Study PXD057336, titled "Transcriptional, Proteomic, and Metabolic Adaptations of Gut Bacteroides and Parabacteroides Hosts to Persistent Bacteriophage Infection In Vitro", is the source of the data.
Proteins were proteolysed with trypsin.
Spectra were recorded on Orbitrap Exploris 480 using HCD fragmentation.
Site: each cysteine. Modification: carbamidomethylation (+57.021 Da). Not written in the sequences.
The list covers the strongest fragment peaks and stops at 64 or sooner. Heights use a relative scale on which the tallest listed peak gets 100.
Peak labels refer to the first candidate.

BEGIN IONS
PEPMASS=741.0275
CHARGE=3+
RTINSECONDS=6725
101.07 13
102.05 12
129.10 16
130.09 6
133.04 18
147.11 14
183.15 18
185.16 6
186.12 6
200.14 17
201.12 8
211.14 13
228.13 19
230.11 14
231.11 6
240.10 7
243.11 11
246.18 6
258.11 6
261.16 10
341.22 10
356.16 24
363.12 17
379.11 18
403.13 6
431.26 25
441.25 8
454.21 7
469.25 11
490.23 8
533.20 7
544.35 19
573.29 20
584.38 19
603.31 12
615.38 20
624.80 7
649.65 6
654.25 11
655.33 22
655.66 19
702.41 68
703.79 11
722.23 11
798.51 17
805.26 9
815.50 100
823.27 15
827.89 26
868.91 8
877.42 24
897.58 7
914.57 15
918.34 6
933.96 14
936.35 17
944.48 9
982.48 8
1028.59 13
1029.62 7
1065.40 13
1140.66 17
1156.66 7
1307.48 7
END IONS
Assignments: 147.11 = y1 +K, 246.18 = y2 +V, 431.26 = y4 +GQ, 544.35 = y5 +L, 615.38 = y6 +A, 702.41 = y7 +S, 815.50 = y8 +L, 914.57 = y9 +V, 1156.66 = y11 +QN, 379.11 = b3 +M(ox)AC, 722.23 = b6 +PDM, 823.27 = b7 +T, 936.35 = b8 +L, 1065.40 = b9 +E, 129.10 = y1-H2O, 130.09 = y1-NH3, 805.26 = b7-H2O, 918.34 = b8-H2O, 101.07 = immonium Q, 102.05 = immonium E, 133.04 = immonium C(cam)
Match: M(ox)ACPDMTLEQNVLSALGQVK
Posterior probability: 0.55
Next best: MACPDM(ox)TLEQNVLSALGQVK (0.40)
The peaks do not settle the modification site.
Observed mass: 2220.061 Da
Looks chimeric with: NLIDQVTIPAGVLK (2+), giving 228.13 = b2, 341.22 = b3, 798.51 = y8, 897.58 = y9, 1140.66 = y11